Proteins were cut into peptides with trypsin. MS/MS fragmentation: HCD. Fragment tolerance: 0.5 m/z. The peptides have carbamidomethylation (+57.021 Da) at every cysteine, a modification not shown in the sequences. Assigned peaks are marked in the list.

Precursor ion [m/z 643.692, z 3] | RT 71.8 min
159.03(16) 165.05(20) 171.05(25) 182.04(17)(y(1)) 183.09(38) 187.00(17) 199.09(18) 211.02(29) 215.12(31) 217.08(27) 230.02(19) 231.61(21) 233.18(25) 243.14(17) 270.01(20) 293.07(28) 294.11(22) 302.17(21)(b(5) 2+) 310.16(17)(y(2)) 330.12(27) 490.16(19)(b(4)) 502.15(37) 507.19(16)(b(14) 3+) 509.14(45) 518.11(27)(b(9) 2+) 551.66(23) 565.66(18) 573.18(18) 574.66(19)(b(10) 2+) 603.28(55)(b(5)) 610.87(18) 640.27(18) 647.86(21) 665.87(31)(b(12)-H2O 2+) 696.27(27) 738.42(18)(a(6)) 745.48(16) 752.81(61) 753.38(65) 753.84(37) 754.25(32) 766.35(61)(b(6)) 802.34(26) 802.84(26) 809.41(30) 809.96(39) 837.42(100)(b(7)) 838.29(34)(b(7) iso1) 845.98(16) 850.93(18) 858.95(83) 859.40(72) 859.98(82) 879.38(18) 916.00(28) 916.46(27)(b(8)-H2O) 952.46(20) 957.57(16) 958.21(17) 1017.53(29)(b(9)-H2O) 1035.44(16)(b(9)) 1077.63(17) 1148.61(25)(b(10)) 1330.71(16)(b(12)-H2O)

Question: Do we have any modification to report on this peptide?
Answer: Nope.

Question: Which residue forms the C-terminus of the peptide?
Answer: That is tyrosine (Y).

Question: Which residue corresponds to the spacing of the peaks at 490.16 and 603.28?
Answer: Delta = 113.12; match: leucine or isoleucine (L/I) (residue mass 113.08).

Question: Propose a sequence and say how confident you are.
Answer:
- RHPVLYAPTILSVATQY	99%

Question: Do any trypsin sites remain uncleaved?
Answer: Total missed: 1 (after R1).